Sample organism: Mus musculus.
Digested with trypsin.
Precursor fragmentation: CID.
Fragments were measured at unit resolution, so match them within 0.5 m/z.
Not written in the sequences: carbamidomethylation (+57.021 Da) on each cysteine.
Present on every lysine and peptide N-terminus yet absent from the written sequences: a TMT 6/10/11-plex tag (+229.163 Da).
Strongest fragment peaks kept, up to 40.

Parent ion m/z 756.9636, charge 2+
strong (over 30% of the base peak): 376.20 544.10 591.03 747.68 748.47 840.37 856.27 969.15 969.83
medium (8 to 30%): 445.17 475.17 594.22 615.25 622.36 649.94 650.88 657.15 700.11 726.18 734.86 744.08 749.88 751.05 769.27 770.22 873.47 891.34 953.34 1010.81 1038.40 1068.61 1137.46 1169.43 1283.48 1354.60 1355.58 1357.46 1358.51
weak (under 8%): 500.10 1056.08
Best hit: NTVLSFFVK - very strong
Modifications: only the fixed ones
Formula: C67[13C]8H119N13[15N]2O17
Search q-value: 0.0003
Protein: Protocadherin Fat 3 (Fat3, Q8BNA6)
Protein's organism: Mus musculus
Neutral mass: 1511.913 Da
Peaks accounted for: 376.20 [y1]; 445.17 [b2]; 475.17 [y2]; 544.10 [b3]; 622.36 [y3]; 657.15 [b4]; 726.18 [b5-H2O]; 744.08 [b5]; 747.68 [precursor-H2O²⁺]; 769.27 [y4]; 770.22 [y4+i]; 856.27 [y5]; 873.47 [b6-H2O]; 891.34 [b6]; 969.15 [y6]; 1038.40 [b7]; 1068.61 [y7]; 1137.46 [b8]; 1169.43 [y8]